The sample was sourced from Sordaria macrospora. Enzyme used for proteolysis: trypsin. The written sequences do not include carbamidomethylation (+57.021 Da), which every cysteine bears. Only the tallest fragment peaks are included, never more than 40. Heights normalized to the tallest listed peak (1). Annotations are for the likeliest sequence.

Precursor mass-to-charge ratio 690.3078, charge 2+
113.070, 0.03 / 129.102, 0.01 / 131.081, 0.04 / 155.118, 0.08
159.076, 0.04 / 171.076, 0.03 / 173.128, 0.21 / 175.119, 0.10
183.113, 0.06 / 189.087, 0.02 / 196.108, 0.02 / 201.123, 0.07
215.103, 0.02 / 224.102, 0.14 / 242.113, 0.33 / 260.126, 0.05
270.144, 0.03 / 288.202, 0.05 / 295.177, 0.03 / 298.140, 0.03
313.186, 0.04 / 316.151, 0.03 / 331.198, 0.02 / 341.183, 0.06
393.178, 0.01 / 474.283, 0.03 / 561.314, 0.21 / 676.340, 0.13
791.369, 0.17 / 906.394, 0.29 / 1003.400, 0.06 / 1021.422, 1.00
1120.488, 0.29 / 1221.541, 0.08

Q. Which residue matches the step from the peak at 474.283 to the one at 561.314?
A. The interval measures 87.031 and matches serine (S), residue mass 87.032.

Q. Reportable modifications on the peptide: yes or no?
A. No, nothing to report.

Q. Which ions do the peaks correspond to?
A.
175.119: y1 +R
288.202: y2 +L
474.283: y3 +W
561.314: y4 +S
676.340: y5 +D
791.369: y6 +D
906.394: y7 +D
1021.422: y8 +D
1120.488: y9 +V
1221.541: y10 +T
159.076: b2 +AS
260.126: b3 +T
242.113: b3-H2O
341.183: b4-H2O
131.081: a2
171.076: internal-ST-H2O
173.128: internal-TV-CO
183.113: internal-TV-H2O
189.087: internal-ST
201.123: internal-TV
215.103: internal-VD
298.140: internal-TVD-H2O
316.151: internal-TVD

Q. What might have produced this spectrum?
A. ASTVDDDDSWLR (confident, 99%)

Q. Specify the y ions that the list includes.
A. y1, y2, y3, y4, y5, y6, y7, y8, y9 and y10.

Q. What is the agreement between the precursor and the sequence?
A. The expected m/z is 690.3073, making the error +0.7 ppm.

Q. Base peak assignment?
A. The peak at m/z 1021.422 is the ion y8, which here means the last 8 residues (DDDDSWLR), charge 1+.

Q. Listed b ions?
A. b2 and b3.